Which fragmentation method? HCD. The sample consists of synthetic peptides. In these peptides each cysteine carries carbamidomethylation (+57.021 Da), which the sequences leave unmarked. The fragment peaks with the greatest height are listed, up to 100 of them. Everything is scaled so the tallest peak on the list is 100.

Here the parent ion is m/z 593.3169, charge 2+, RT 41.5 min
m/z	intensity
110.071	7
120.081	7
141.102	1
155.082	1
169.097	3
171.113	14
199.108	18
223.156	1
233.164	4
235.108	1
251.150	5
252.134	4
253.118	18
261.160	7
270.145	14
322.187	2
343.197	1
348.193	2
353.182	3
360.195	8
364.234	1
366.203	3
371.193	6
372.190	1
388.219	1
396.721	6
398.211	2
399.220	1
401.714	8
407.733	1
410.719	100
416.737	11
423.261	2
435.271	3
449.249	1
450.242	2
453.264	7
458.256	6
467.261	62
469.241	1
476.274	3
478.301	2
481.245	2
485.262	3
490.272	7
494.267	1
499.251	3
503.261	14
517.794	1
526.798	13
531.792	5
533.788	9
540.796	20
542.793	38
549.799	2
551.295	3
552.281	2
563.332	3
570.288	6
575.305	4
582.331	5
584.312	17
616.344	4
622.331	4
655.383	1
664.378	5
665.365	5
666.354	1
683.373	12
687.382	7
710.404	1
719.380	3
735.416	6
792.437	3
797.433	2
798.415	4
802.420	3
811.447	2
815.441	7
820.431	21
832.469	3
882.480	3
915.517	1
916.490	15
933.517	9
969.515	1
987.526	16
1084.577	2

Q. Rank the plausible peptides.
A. TPATQAIHIFS
Certainty: almost certain
Not ruled out: none found

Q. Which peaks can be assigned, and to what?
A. 410.719 = b8++, 467.261 = b9++, 542.793 = y10++, 820.431 = b8, 540.796 = b10++, 253.118 = y2, 199.108 = b2, 584.312 = p-H2O++, 987.526 = y9, 916.490 = y8, 270.145 = b3, 171.113 = a2, 503.261 = y4, 683.373 = b7, 933.517 = b9, 533.788 = y10-H2O++, 401.714 = b8-H2O++, 687.382 = y6, 120.081 = immonium F, 261.160 = int IF, 110.071 = immonium H, 815.441 = y7, 371.193 = b4, 570.288 = b6, 458.256 = b9-H2O++, 251.150 = int IH, 531.792 = b10-H2O++, 665.365 = b7-H2O, 616.344 = y5, 233.164 = int IF-CO, 252.134 = b3-H2O, 798.415 = y7-NH3, 499.251 = b5, 485.262 = y9-H2O++, 802.420 = b8-H2O, 353.182 = b4-H2O, 366.203 = y3, 435.271 = int AIHI, 169.097 = int PA, 792.437 = a8, 481.245 = b5-H2O, 1084.577 = y10, 552.281 = b6-H2O, 322.187 = int AIH, 797.433 = y7-H2O, 348.193 = y3-H2O, 364.234 = int IHI, 469.241 = int PATQA, 141.102 = int PA-CO, 969.515 = y9-H2O, 235.108 = y2-H2O, 399.220 = y7-H2O++, 343.197 = a4, 223.156 = int IH-CO, 372.190 = int ATQA, 494.267 = y9++

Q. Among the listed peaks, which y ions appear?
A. y2, y3, y4, y5, y6, y7, y8, y9 and y10.

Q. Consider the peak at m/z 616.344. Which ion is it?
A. m/z 616.344 corresponds to y5, i.e. the last 5 residues (IHIFS), charge 1+.

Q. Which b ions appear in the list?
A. b2, b3, b4, b5, b6, b7, b8, b9 and b10.